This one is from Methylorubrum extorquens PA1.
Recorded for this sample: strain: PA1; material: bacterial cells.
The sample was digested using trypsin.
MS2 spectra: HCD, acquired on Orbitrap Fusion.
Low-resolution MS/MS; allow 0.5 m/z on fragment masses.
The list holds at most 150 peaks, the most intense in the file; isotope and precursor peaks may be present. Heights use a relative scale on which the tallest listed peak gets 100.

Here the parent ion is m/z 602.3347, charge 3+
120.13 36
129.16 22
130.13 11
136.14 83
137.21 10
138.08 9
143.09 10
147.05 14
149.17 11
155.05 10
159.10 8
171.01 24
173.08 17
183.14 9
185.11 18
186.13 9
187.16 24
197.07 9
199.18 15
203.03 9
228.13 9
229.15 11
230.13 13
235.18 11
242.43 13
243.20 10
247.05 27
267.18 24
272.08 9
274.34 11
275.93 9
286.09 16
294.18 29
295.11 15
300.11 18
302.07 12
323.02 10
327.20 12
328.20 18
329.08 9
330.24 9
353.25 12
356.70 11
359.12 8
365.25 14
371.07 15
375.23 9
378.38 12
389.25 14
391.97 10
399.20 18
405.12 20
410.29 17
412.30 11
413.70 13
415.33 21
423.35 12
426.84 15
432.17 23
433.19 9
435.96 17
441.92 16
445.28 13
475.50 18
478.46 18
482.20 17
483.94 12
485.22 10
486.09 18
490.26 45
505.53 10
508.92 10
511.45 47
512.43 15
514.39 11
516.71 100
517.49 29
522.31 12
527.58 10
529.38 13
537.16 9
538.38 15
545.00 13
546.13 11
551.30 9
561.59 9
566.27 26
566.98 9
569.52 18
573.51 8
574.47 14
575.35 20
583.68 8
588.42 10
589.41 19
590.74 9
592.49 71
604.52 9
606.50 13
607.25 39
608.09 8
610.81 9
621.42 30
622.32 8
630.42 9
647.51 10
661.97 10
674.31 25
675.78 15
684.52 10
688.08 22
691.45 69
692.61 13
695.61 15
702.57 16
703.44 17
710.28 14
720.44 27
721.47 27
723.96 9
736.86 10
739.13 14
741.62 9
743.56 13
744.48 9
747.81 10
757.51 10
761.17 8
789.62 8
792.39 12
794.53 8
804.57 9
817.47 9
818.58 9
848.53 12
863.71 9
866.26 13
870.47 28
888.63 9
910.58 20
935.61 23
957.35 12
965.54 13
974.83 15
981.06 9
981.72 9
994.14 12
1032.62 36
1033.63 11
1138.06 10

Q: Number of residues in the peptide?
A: Residues: 16.

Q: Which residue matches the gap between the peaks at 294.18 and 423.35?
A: The gap is 129.17, which matches glutamate (E), residue mass 129.04.

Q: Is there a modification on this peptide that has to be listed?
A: The answer is no.

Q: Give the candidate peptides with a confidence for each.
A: GELQFVVPSQVVVEFK
Certainty: 99%

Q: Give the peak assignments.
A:
120.13,F immonium
129.16,y_1-H2O
147.05,y_1
159.10,a_2
187.16,b_2
294.18,y_2
300.11,b_3
423.35,y_3
435.96,b_8(2+)
516.71,y_9(2+)
522.31,y_4
575.35,b_5
621.42,y_5
622.32,y_5 M+1
674.31,b_6
703.44,y_6-NH3
720.44,y_6
848.53,y_7
870.47,b_8
935.61,y_8
1032.62,y_9
1033.63,y_9 M+1

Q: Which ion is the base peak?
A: The peak at m/z 516.71 comes from y_9(2+), that is, the last 9 residues (PSQVVVEFK), charge 2+.

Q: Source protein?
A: Large ribosomal subunit protein uL6 (rplF, A9W4S5), residues 31 to 46.

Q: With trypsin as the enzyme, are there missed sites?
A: No missed sites.

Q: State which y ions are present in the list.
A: y1, y2, y3, y4, y5, y6, y7, y8 and y9.